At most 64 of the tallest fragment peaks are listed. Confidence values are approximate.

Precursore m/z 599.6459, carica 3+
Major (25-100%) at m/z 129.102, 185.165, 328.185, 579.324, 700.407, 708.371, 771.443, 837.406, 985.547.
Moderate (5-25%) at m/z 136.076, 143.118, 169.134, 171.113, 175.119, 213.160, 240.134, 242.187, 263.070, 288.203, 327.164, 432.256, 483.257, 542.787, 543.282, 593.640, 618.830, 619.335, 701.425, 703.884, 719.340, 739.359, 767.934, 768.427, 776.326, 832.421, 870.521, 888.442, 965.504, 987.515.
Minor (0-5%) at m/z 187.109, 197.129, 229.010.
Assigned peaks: 175.119 y1 +R | 288.203 y2 +L | 432.256 y4 +GS | 579.324 y5 +F | 708.371 y6 +E | 837.406 y7 +E | 965.504 y8 +K | 483.257 y8²⁺ | 618.830 y11²⁺ +SAL | 703.884 y13²⁺ +AV | 767.934 y14²⁺ +K | 263.070 b2 +M[Oxidation]D | 719.340 b7 | 832.421 b8 +L | 327.164 b3-CH4SO | 768.427 b8-CH4SO | 593.640 prec-H2O³⁺ | 619.335 y11²⁺ 13C
Candidate sequences:
1) M[Oxidation]DKAVSALKEEFGSLR (prob. 99%)
Modified residues: oxidation on M1
Precursor error: +1.1 ppm
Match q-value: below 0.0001
From protein: Ribosome-recycling factor (frr, B8GWS0)
Measured neutral mass: 1795.916 Da
Residues whose order the peaks leave open: M1-D2, A4-V5, S6-A7, G13-S14

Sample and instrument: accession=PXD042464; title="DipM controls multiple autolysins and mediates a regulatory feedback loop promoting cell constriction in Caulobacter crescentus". The sample comes from Caulobacter vibrioides. Conditions of this sample: strain: NA1000 derivative; material: cells; extract: anti-FLAG co-immunoprecipitation after formaldehyde crosslinking. The peptides result from digestion with trypsin. MS instrument: Q Exactive Plus | fragmentation: HCD.